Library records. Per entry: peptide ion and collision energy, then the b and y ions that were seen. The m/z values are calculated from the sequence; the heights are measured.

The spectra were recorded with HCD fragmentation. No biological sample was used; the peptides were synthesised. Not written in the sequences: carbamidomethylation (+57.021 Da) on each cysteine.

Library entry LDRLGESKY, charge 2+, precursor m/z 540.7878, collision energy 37
182.081 -> 17.6 (y1); 229.118 -> 100.0 (b2); 310.176 -> 8.5 (y2); 385.219 -> 13.9 (b3); 397.208 -> 3.6 (y3); 450.251 -> 2.0 (b8++); 498.303 -> 3.8 (b4); 555.325 -> 10.8 (b5); 684.367 -> 65.6 (b6); 771.400 -> 36.4 (b7)
899.495 -> 19.9 (b8); 967.484 -> 5.0 (y8)

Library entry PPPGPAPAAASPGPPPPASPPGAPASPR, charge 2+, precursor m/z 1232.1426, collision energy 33
175.119 -> 4.0 (y1); 195.113 -> 10.6 (b2); 272.172 -> 3.0 (y2); 349.187 -> 14.3 (b4); 359.204 -> 6.0 (y3); 517.277 -> 14.9 (b6); 527.294 -> 15.5 (y5); 598.331 -> 2.9 (y6); 685.367 -> 5.6 (b8); 698.373 -> 4.5 (y15++)
752.405 -> 3.8 (y8); 756.404 -> 6.1 (b9); 775.410 -> 6.9 (y17++); 827.441 -> 6.8 (b10); 849.458 -> 35.2 (y9); 914.473 -> 12.3 (b11); 936.490 -> 6.6 (y10); 974.008 -> 7.0 (y22++); 1068.547 -> 6.1 (b13); 1086.563 -> 6.9 (y25++)
1104.580 -> 5.8 (y12); 1135.090 -> 26.5 (y26++); 1183.616 -> 100.0 (y27++); 1201.632 -> 8.2 (y13); 1298.685 -> 14.6 (y14); 1395.738 -> 19.1 (y15); 1452.759 -> 5.0 (y16); 1549.812 -> 40.2 (y17); 1614.828 -> 4.9 (b19); 1636.844 -> 14.4 (y18)
1707.881 -> 6.8 (y19); 1778.918 -> 5.5 (y20); 1947.008 -> 3.6 (y22)

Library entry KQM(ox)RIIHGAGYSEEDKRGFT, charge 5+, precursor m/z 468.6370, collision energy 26
120.066 -> 48.9 (y1); 280.652 -> 10.1 (b4++); 304.679 -> 51.6 (y5++); 308.513 -> 24.0 (b7+++); 327.520 -> 25.6 (b8+++); 351.199 -> 17.3 (b9+++); 362.193 -> 33.2 (y6++); 370.206 -> 5.6 (b10+++); 426.714 -> 8.8 (y7++); 462.266 -> 63.0 (b7++)
490.777 -> 18.6 (b8++); 534.751 -> 51.9 (y9++); 539.600 -> 8.9 (b14+++); 554.806 -> 20.6 (b10++); 556.266 -> 8.2 (y15+++); 560.297 -> 21.1 (b4); 577.942 -> 8.5 (b15+++); 616.283 -> 11.6 (y10++); 636.338 -> 7.8 (b11++); 644.794 -> 100.0 (y11++)
679.854 -> 15.4 (b12++); 680.312 -> 22.9 (y12++); 708.823 -> 18.2 (y13++)

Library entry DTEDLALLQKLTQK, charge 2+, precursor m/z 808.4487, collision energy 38
147.113 -> 18.8 (y1); 217.082 -> 83.4 (b2); 275.171 -> 13.8 (y2); 346.124 -> 50.8 (b3); 376.219 -> 49.7 (y3); 429.774 -> 3.5 (y7++); 461.151 -> 100.0 (b4); 486.316 -> 5.0 (y8++); 489.303 -> 40.1 (y4); 521.835 -> 4.7 (y9++)
574.235 -> 23.6 (b5); 617.398 -> 44.0 (y5); 635.890 -> 1.3 (y11++); 645.273 -> 33.3 (b6); 700.411 -> 1.1 (y12++); 745.457 -> 23.6 (y6); 750.935 -> 0.7 (y13++); 758.357 -> 10.3 (b7); 858.541 -> 40.7 (y7); 871.441 -> 2.5 (b8)
971.625 -> 32.2 (y8); 999.499 -> 0.7 (b9); 1042.662 -> 36.6 (y9); 1155.746 -> 7.2 (y10); 1240.678 -> 2.8 (b11); 1270.773 -> 6.4 (y11); 1341.726 -> 0.6 (b12); 1399.816 -> 2.5 (y12); 1469.785 -> 0.4 (b13)

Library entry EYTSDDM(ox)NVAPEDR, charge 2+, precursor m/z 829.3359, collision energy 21
175.119 -> 2.2 (y1); 290.146 -> 4.1 (y2); 293.113 -> 4.6 (b2); 394.161 -> 4.2 (b3); 419.188 -> 1.7 (y3); 481.193 -> 0.7 (b4); 516.241 -> 100.0 (y4); 587.278 -> 60.9 (y5); 589.243 -> 0.5 (y10++); 596.220 -> 1.7 (b5)
632.759 -> 2.8 (y11++); 683.283 -> 17.1 (y12++); 686.347 -> 5.2 (y6); 711.247 -> 1.5 (b6); 764.815 -> 1.2 (y13++); 800.390 -> 5.5 (y7); 858.282 -> 1.7 (b7); 947.425 -> 3.3 (y8); 972.325 -> 1.9 (b8); 1062.452 -> 5.1 (y9)
1071.394 -> 16.6 (b9); 1142.431 -> 22.3 (b10); 1177.479 -> 4.4 (y10); 1239.483 -> 0.2 (b11); 1264.511 -> 8.3 (y11); 1365.559 -> 4.0 (y12); 1368.526 -> 0.7 (b12); 1483.553 -> 0.7 (b13)

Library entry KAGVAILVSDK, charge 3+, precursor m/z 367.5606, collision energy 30
147.113 -> 37.8 (y1); 200.139 -> 3.7 (b2); 224.624 -> 2.6 (y4++); 257.161 -> 3.8 (b3); 262.140 -> 35.7 (y2); 281.166 -> 2.8 (y5++); 349.172 -> 100.0 (y3); 356.229 -> 15.6 (b4); 427.266 -> 73.4 (b5); 448.240 -> 76.4 (y4)
540.350 -> 50.1 (b6); 561.324 -> 47.6 (y5); 653.434 -> 7.3 (b7); 674.408 -> 2.7 (y6)

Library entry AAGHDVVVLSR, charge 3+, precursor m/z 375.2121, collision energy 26
143.081 -> 3.2 (b2); 175.119 -> 9.7 (y1); 188.121 -> 2.5 (y3++); 200.103 -> 0.1 (b3); 226.598 -> 2.4 (b5++); 237.655 -> 4.3 (y4++); 262.151 -> 19.4 (y2); 276.132 -> 2.1 (b6++); 287.190 -> 0.3 (y5++); 325.666 -> 1.2 (b7++)
337.162 -> 2.1 (b4); 375.235 -> 100.0 (y3); 452.189 -> 12.4 (b5); 462.767 -> 6.8 (y8++); 474.303 -> 66.2 (y4); 491.277 -> 9.4 (y9++); 526.796 -> 12.1 (y10++); 551.257 -> 39.6 (b6); 573.372 -> 10.7 (y5); 650.326 -> 27.0 (b7)
672.440 -> 3.2 (y6); 749.394 -> 3.2 (b8); 787.467 -> 6.3 (y7)

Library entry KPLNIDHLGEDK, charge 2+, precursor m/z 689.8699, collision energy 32
147.113 -> 21.5 (y1); 226.155 -> 25.8 (b2); 262.140 -> 54.7 (y2); 339.239 -> 16.3 (b3); 391.182 -> 8.6 (y3); 409.730 -> 9.8 (b7++); 448.204 -> 54.0 (y4); 453.282 -> 4.8 (b4); 466.272 -> 4.4 (b8++); 494.782 -> 6.5 (b9++)
520.754 -> 9.3 (y9++); 559.304 -> 9.9 (b10++); 561.288 -> 33.0 (y5); 566.366 -> 8.9 (b5); 577.296 -> 12.0 (y10++); 616.817 -> 45.8 (b11++); 625.822 -> 100.0 (y11++); 698.347 -> 58.2 (y6); 813.374 -> 36.6 (y7); 818.452 -> 19.8 (b7)
926.458 -> 21.1 (y8); 931.536 -> 13.9 (b8); 988.557 -> 5.1 (b9); 1040.501 -> 51.3 (y9); 1117.600 -> 15.7 (b10); 1153.585 -> 40.9 (y10); 1232.627 -> 19.1 (b11); 1250.638 -> 79.9 (y11)

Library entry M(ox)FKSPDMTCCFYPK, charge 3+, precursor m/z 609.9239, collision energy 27
147.113 -> 22.8 (y1); 244.166 -> 100.0 (y2); 295.111 -> 10.0 (b2); 357.668 -> 6.6 (y5++); 361.663 -> 15.3 (b6++); 407.229 -> 23.0 (y3); 423.206 -> 6.0 (b3); 427.183 -> 7.7 (b7++); 437.683 -> 19.7 (y6++); 477.707 -> 17.8 (b8++)
488.207 -> 17.9 (y7++); 510.238 -> 14.0 (b4); 554.297 -> 17.0 (y4); 557.722 -> 4.6 (b9++); 637.737 -> 4.0 (b10++); 711.271 -> 6.3 (b11++); 714.328 -> 52.3 (y5); 722.318 -> 67.2 (b6); 767.330 -> 6.4 (y12++); 853.358 -> 28.6 (b7)
874.359 -> 87.4 (y6); 954.406 -> 10.2 (b8); 975.406 -> 49.6 (y7); 1106.447 -> 9.7 (y8); 1114.437 -> 3.7 (b9)

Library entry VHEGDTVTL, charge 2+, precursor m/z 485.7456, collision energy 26
132.102 -> 37.2 (y1); 233.150 -> 97.4 (y2); 237.135 -> 7.0 (b2); 320.140 -> 1.8 (b6++); 366.177 -> 7.2 (b3); 369.674 -> 3.7 (b7++); 420.198 -> 20.2 (b8++); 538.226 -> 6.6 (b5); 639.273 -> 33.9 (b6); 738.342 -> 100.0 (b7)
839.389 -> 29.1 (b8)

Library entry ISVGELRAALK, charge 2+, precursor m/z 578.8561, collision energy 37
147.113 -> 27.5 (y1); 201.123 -> 34.8 (b2); 260.197 -> 8.3 (y2); 300.192 -> 0.8 (b3); 331.234 -> 2.7 (y3); 336.232 -> 1.3 (y6++); 357.213 -> 0.7 (b4); 400.753 -> 1.4 (y7++); 402.271 -> 3.8 (y4); 413.743 -> 1.1 (b8++)
429.264 -> 8.3 (y8++); 449.261 -> 0.6 (b9++); 478.798 -> 23.7 (y9++); 486.256 -> 1.0 (b5); 522.314 -> 30.4 (y10++); 558.372 -> 6.2 (y5); 599.340 -> 1.2 (b6); 671.456 -> 30.7 (y6); 755.441 -> 2.9 (b7); 800.499 -> 11.8 (y7)
826.478 -> 2.4 (b8); 857.520 -> 100.0 (y8); 897.515 -> 24.9 (b9); 956.589 -> 54.4 (y9); 1010.599 -> 10.7 (b10); 1043.621 -> 76.4 (y10)

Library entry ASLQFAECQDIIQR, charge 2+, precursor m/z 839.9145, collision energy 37
159.076 -> 7.0 (b2); 175.119 -> 31.8 (y1); 272.160 -> 6.0 (b3); 303.178 -> 26.4 (y2); 400.219 -> 10.0 (b4); 416.262 -> 35.4 (y3); 529.346 -> 61.1 (y4); 547.287 -> 4.4 (b5); 644.373 -> 18.5 (y5); 772.431 -> 18.9 (y6)
932.462 -> 67.5 (y7); 1061.504 -> 63.1 (y8); 1132.542 -> 100.0 (y9); 1263.567 -> 0.9 (b11); 1279.610 -> 83.4 (y10); 1407.669 -> 9.3 (y11)

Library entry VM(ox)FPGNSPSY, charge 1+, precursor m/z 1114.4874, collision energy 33
247.111 -> 30.8 (b2); 366.166 -> 31.6 (y3); 394.180 -> 19.6 (b3); 453.198 -> 15.2 (y4); 662.297 -> 3.6 (b6); 721.315 -> 100.0 (y7); 749.329 -> 10.3 (b7); 868.384 -> 35.1 (y8)